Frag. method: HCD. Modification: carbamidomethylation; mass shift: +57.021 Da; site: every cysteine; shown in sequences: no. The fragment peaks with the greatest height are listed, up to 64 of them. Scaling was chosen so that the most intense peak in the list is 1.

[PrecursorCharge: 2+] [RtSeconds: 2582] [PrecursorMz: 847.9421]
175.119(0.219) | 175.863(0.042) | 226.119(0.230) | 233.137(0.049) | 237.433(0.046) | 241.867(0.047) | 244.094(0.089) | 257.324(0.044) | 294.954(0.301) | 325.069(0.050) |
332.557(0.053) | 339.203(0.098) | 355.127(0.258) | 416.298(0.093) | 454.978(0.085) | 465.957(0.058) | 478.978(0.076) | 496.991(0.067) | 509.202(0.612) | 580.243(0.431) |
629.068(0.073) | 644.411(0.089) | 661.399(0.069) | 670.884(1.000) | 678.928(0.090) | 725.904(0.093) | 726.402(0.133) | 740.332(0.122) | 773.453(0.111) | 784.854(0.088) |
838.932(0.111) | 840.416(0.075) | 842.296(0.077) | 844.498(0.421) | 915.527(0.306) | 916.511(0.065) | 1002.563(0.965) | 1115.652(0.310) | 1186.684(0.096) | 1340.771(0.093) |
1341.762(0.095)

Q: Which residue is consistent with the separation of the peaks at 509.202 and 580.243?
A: The peaks are 71.041 apart, matching alanine (A) with residue mass 71.037.

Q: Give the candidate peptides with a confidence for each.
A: [-17.0265]-QDQPGALSAAEVEKRL
Match confidence: very high, 99%

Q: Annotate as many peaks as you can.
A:
| m/z | ion |
|---|---|
| 416.298 | y3 |
| 644.411 | y5 |
| 773.453 | y6 |
| 844.498 | y7 |
| 915.527 | y8 |
| 1002.563 | y9 |
| 1115.652 | y10 |
| 1186.684 | y11 |
| 1340.771 | y13 |
| 670.884 | y13^2 |
| 355.127 | b3 |
| 509.202 | b5 |
| 580.243 | b6 |
| 725.904 | y14-H2O^2 |
| 726.402 | y14-NH3^2 |
| 838.932 | precursor-H2O^2 |
| 226.119 | int QP |
| 244.094 | int DQ |
| 339.203 | int PGAL |

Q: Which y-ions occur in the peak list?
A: y3, y5, y6, y7, y8, y9, y10, y11 and y13.

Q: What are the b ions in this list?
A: b3, b5 and b6.

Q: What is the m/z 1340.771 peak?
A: The ion y13 accounts for m/z 1340.771: the last 13 residues (PGALSAAEVEKRL), charge 1+.

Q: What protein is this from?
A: ADP-ribosylation factor-like protein 4D (ARL4D, P49703), residues 137 to 152.